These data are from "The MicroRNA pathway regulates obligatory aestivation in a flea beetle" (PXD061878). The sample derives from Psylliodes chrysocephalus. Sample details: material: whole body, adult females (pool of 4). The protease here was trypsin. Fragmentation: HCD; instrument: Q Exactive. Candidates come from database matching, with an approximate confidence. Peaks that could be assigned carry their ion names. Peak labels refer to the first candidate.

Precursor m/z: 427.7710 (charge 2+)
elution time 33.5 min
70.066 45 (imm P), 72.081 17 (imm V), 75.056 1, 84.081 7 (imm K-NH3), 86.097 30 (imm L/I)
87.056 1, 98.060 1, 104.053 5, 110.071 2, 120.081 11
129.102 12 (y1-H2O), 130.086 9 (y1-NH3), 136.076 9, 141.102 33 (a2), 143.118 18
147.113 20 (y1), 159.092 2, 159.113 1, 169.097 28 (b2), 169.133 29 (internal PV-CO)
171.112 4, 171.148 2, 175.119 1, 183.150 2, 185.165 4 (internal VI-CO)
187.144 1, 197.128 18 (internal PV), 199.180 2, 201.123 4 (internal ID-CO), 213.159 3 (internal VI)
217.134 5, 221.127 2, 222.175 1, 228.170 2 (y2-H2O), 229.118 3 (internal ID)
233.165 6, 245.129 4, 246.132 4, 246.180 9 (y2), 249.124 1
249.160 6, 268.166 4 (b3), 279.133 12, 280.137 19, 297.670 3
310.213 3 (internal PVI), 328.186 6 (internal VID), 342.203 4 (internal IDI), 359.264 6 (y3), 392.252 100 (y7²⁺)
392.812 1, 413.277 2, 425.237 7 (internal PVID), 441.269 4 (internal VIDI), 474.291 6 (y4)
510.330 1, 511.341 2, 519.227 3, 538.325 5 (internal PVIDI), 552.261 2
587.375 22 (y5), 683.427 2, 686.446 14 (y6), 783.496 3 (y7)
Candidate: APVIDIVK
Certainty: very strong, 99%
Modifications: none; Chemical formula: C40H71N9O11; Monoisotopic mass: 853.5273 Da; Precursor error: +0.2 ppm; Matched intensity: 77%; Bonds covered: 7 of 7; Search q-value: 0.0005; Organism: Psylliodes chrysocephalus